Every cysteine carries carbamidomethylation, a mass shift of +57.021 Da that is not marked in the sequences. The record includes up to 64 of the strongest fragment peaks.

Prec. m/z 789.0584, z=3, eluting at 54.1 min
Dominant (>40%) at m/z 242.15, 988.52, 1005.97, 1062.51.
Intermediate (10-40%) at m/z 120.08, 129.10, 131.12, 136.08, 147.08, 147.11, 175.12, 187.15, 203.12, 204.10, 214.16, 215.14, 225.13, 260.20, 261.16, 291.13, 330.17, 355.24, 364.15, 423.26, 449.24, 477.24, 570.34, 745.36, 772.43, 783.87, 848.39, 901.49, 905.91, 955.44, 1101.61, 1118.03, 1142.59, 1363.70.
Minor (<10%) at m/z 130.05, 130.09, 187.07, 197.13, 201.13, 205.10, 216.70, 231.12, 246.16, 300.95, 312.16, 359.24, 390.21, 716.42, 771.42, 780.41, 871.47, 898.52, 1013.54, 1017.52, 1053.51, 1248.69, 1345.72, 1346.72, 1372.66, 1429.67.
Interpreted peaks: y1+ +K = 147.11, y2+ +N = 261.16, y3+ +E = 390.21, y6+ +RGI = 716.42, y8+ +WD = 1017.52, y13++ = 783.87, y14++ +E = 848.39, y15++ +D = 905.91, y16++ +V = 955.44, y17++ +T = 1005.97, y18++ +L = 1062.51, b2+ +IQ = 242.15, b3+ +L = 355.24, y1-H2O+ = 129.10, y1-NH3+ = 130.09, y18-H2O++ = 1053.51, y19-NH3++ = 1118.03, b2-NH3+ = 225.13, a2+ = 214.16, internal EG = 187.07, internal TV = 201.13, internal SFE = 364.15, Imm-F = 120.08
Call: IQLTVDEGSFEEWDRGIENK (99%)
Formula: C103H157N27O37; Calculated mass: 2364.1234 Da; Precursor mass error: +12.7 ppm; Bond coverage: 11 of 19; Organism: Carnobacterium maltaromaticum; Measured neutral mass: 2364.153 Da
Probably mixed in: ITDFLSENAEVIAR, charge 2, m/z 789.42; its peaks: y1+ = 175.12, b2+ = 215.14, y2+ = 246.16, b3+ = 330.17, y3+ = 359.24, b4+ = 477.24, y9+ = 988.52, y10+ = 1101.61, y12+ = 1363.70

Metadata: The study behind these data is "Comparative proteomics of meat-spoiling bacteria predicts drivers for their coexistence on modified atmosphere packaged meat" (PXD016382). Protease: trypsin. The fragmentation method was HCD, and the measurements were made on Q Exactive HF-X.